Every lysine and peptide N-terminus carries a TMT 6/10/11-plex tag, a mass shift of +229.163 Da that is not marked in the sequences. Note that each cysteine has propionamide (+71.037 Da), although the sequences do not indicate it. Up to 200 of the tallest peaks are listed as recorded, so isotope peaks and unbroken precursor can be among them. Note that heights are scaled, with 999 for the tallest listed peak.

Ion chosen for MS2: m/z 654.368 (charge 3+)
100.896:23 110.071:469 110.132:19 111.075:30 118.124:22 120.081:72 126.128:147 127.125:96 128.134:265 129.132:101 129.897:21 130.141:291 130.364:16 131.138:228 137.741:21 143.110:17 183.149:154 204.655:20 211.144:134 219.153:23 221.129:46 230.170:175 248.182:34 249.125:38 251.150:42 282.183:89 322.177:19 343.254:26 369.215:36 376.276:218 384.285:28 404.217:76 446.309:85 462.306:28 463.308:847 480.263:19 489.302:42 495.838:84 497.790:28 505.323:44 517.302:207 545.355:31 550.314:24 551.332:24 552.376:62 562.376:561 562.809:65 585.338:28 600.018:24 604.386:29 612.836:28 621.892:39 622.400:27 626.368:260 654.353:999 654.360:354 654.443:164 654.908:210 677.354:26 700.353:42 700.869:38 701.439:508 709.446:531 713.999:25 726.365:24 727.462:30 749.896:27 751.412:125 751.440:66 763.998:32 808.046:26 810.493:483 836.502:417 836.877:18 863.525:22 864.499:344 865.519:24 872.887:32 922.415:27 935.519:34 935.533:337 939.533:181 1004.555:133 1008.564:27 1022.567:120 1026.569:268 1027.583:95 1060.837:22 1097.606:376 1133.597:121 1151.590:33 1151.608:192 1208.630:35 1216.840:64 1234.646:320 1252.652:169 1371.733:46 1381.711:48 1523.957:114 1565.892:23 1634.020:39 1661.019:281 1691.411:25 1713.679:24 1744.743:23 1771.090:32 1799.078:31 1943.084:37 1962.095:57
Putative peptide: CLHPLASETFVSK
Certainty: high, 99%
Modified residues: only the fixed ones | Chemical formula: C83[13C]8H147N19[15N]2O24S | Bonds covered: 11 of 12 | Protein: Four and a half LIM domains protein 1 (Fhl1, P97447) | Position in protein: 71-83 | Neutral mass: 1960.082 Da
Explained peaks: 463.308 -> y2, 562.376 -> y3, 709.446 -> y4, 810.493 -> y5, 110.071 -> Imm-H, 836.502 -> a5, 1097.606 -> y8, 864.499 -> b5, 935.533 -> b6, 1234.646 -> b9-18, 130.141 -> reporter, 1026.569 -> y7, 128.134 -> reporter, 626.368 -> a3, 131.138 -> reporter, 376.276 -> y1, 517.302 -> b2, 1151.608 -> b8, 939.533 -> y6, 230.170 -> cleaved tag, 1252.652 -> b9, 183.149 -> internal-PL-28, 126.128 -> reporter, 211.144 -> internal-PL, 1004.555 -> b7-18, 751.412 -> b4, 1133.597 -> b8-18, 1022.567 -> b7, 129.132 -> reporter, 127.125 -> reporter, 282.183 -> internal-PLA, 404.217 -> b1, 120.081 -> Imm-F, 1381.711 -> b10-18, 221.129 -> internal-TF-28, 489.302 -> a2, 251.150 -> internal-LH, 249.125 -> internal-TF, 369.215 -> internal-PLAS, 545.355 -> y3-17, 111.075 -> Imm-H M+1, 1008.564 -> y7-18, 749.896 -> b11^2

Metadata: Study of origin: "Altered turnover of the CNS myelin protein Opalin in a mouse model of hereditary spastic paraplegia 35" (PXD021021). Taxonomy: Mus musculus. The sample: material: brain myelin; mixed conditions: wild type and FA2H knockout at 6, 13 and 17 months. Proteins were digested with trypsin. Run on LTQ Orbitrap Velos. Peaks come from MaxQuant's processed lists, in which most multiply charged fragments are given as 1+.